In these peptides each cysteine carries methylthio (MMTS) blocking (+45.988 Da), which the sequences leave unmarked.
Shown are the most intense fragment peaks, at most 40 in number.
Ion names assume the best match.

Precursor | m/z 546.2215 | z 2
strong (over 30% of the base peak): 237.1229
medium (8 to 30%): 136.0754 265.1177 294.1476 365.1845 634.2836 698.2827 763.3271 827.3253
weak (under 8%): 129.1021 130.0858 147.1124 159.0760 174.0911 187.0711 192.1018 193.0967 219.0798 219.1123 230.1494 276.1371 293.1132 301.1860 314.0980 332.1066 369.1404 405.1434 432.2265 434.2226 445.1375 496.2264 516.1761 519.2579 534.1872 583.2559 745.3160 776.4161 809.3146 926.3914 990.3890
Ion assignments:
129.1021 → y1-H2O
130.0858 → y1-NH3
136.0754 → Imm-Y
147.1124 → y1
219.0798 → int SM
230.1494 → y2-CH4SO
237.1229 → a2
265.1177 → b2
276.1371 → y2-H2O
293.1132 → int YE
294.1476 → y2
301.1860 → y3-CH4SO
314.0980 → int EDS-H2O
332.1066 → int EDS
365.1845 → y3
405.1434 → int DSMA
432.2265 → y4-CH4SO
496.2264 → y4
519.2579 → y5-CH4SO
583.2559 → y5
634.2836 → y6-CH4SO
698.2827 → y6
763.3271 → y7-CH4SO
809.3146 → y7-H2O
827.3253 → y7
926.3914 → y8-CH4SO
990.3890 → y8
Best match: TYEDSMAM[+15.9949]K
Conf.: 0.99
Could also be: none found
Mods: oxidation on M8
Elemental formula: C44H70N10O18S2
Calculated mass: 1090.4311 Da
Precursor mass error: -2.4 ppm
Bonds covered: 8 of 8

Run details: Taxon: Marchantia polymorpha. Digestion of the proteins employed trypsin. Recorded with HCD fragmentation (instrument: Orbitrap Exploris 480).